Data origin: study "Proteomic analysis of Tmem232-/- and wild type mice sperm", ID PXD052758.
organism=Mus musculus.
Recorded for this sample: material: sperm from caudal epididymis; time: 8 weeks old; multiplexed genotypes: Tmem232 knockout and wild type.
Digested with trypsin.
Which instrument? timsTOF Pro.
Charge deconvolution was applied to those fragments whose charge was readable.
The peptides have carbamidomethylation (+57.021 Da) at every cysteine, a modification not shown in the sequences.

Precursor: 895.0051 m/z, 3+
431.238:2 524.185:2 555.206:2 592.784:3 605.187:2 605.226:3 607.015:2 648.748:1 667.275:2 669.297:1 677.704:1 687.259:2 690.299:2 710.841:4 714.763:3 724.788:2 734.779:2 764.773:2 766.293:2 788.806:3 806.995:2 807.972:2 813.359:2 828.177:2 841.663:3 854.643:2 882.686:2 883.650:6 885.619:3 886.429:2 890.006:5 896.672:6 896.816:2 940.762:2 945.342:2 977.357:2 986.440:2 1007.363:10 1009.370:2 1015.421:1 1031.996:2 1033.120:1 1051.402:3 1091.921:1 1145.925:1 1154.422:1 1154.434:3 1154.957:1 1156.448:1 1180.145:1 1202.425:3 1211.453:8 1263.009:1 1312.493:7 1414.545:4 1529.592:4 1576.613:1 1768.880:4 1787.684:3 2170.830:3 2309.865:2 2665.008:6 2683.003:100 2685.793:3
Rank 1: CSQHAFCTDYTTGFCCHCQSR
Match probability: 90%
Monoisotopic mass: 2681.9927 Da; Precursor error: +0.3 ppm; Matched intensity: 55%; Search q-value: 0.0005; Residues whose order the peaks leave open: S2-H4, A5-D9, Y10-T11, C15-R21
Explained peaks: 1007.363 y7, 1154.434 y8, 1211.453 y9, 1312.493 y10, 1576.613 y12, 788.806 y12(2+), 2170.830 y17, 841.663 y20(3+), 1529.592 b13, 669.297 y5-18, 1145.925 y18-17(2+), 1202.425 b19-18(2+), 2683.003 parent